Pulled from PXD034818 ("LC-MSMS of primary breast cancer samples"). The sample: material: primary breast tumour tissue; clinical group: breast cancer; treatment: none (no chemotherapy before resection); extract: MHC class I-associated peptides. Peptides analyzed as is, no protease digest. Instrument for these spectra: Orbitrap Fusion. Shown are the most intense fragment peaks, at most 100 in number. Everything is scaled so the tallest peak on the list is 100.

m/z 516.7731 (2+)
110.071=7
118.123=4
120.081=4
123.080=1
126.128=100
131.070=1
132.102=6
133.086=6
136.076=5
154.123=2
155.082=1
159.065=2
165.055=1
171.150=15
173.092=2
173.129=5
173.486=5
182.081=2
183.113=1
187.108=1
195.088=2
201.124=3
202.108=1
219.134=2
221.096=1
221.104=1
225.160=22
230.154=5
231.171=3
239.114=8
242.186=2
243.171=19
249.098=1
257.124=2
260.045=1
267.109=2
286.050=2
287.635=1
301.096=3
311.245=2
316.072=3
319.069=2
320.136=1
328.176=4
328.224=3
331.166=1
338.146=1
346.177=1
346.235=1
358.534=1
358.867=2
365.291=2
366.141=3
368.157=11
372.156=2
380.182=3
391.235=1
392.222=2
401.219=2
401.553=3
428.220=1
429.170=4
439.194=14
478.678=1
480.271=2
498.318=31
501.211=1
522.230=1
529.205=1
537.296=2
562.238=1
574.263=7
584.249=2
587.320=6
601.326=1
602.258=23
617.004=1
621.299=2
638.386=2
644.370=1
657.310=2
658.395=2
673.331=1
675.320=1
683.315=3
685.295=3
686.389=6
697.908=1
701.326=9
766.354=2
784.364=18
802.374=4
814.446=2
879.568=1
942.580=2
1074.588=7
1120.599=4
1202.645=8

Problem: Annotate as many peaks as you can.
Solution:
y1 +L: 132.10
y2 +V: 231.17
b2 +TH: 239.11
b3 +E: 368.16
b4 +A: 439.19
b5 +Y: 602.26
b6 +V: 701.33
b7 +T: 802.37
b2-H2O: 221.10
b5-H2O: 584.25
b6-H2O: 683.32
b7-H2O: 784.36
a5: 574.26
a6: 673.33
int(HEA-H2O): 320.14
int(HEA): 338.15
int(HEAY): 501.21
imm H: 110.07
imm Y: 136.08

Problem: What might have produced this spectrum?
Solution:
  THEAYVTVL (confidence 99%)

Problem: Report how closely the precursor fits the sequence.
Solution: Expected m/z 516.7717; deviation +2.8 ppm.

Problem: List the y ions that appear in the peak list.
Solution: y1 and y2.